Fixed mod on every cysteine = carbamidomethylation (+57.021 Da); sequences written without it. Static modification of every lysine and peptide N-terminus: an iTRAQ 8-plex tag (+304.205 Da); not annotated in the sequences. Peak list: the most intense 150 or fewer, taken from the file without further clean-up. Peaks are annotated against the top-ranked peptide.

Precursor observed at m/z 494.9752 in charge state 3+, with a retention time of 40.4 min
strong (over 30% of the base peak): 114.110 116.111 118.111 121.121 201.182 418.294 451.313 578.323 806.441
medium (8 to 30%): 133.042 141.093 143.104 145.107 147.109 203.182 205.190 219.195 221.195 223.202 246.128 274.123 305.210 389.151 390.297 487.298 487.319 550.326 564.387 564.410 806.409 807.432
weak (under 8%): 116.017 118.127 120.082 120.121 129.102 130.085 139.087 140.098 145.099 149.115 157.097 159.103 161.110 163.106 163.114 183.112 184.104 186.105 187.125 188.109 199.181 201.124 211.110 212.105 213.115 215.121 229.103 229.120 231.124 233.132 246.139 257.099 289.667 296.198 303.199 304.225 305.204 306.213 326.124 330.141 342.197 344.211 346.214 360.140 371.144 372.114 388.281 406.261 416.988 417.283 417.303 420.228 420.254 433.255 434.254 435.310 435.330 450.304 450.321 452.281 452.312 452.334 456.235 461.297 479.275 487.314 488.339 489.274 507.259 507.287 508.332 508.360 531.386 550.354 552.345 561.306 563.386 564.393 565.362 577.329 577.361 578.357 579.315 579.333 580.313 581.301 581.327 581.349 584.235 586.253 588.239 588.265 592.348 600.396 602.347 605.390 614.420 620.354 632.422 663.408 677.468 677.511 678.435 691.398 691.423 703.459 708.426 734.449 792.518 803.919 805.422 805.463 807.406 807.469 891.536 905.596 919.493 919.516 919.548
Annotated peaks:
114.110: tag reporter
116.111: tag reporter
118.111: tag reporter
120.121: tag reporter
121.121: tag reporter
133.042: imm. C(cam)
305.210: intact tag
306.213: intact tag M+1
389.151: CLD internal
390.297: a1
418.294: b1
451.313: y1
550.326: a2
564.410: y2
578.323: b2
663.408: a3
691.423: b3
792.518: y4
806.441: b4
905.596: y5
919.516: b5
Peptide matches:
* ICLDILK (probable, 90%)
* LCLDLLK (outside chance, 10%)
The sequence fits with Ile and with Leu.
Modified residues: only the fixed ones; Error: -4.3 ppm; Share of listed intensity explained: 50%; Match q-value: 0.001; Observed mass: 1481.904 Da; Order not shown by the fragments: none

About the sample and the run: The biological material was derived from Felis catus. Recorded for this sample: time: 7 days post-infection. Digestion of the proteins employed trypsin. The instrument used was TripleTOF 5600.